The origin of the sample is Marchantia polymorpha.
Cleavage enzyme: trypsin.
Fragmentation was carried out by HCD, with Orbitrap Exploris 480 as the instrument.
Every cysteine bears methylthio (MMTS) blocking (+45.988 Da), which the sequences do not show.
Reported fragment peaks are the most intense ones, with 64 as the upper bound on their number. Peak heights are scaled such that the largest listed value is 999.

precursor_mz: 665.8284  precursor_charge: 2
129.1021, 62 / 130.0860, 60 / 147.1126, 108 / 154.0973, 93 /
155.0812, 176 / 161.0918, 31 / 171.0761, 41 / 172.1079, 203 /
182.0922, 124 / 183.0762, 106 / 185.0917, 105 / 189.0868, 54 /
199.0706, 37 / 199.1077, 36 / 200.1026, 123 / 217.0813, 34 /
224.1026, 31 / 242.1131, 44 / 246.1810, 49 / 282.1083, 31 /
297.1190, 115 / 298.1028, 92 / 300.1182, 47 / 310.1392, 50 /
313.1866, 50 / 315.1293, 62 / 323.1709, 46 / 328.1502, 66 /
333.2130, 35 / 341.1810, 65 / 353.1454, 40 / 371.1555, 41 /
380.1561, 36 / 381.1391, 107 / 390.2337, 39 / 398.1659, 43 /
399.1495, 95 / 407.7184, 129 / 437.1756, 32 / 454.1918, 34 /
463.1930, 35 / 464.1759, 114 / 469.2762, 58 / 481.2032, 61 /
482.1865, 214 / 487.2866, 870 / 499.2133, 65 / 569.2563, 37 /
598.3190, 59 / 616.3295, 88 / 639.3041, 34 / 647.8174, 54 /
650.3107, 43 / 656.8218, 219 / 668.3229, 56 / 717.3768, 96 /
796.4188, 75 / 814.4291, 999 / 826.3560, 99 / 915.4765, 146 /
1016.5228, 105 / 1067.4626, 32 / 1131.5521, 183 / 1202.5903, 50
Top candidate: QADTTPTEPGSVK
Conf.: 99%
Mods: none
Chemical formula: C55H91N15O23
Mass error: +0.8 ppm
Share of listed intensity explained: 80%
Bonds covered: 12 of 12
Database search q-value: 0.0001
Protein: C2H2-type domain-containing protein (AXG93_2294s1380, A0A176WEI8)
Location: 814-826
Protein's organism: Marchantia polymorpha
Neutral mass: 1329.642 Da
Residues the ladder does not order: none
Ion assignments:
129.1021 y1-H2O
130.0860 y1-NH3
147.1126 y1
155.0812 internal-PG
172.1079 a2
182.0922 b2-H2O
183.0762 b2-NH3
189.0868 internal-DT-CO
199.0706 internal-DT-H2O
199.1077 internal-TP
200.1026 b2
217.0813 internal-DT
224.1026 internal-PGS-H2O
242.1131 internal-PGS
246.1810 y2
297.1190 b3-H2O
298.1028 b3-NH3
310.1392 internal-PTE-H2O
315.1293 b3
328.1502 internal-PTE
333.2130 y3
341.1810 internal-PGSV
371.1555 internal-EPGS
390.2337 y4
398.1659 b4-H2O
399.1495 b4-NH3
407.7184 y8^2
469.2762 y5-H2O
487.2866 y5
499.2133 b5-H2O
569.2563 internal-PTEPGS
598.3190 y6-H2O
616.3295 y6
656.8218 precursor-H2O^2
717.3768 y7
796.4188 y8-H2O
814.4291 y8
826.3560 b8-H2O
915.4765 y9
1016.5228 y10
1067.4626 b11-H2O
1131.5521 y11
1202.5903 y12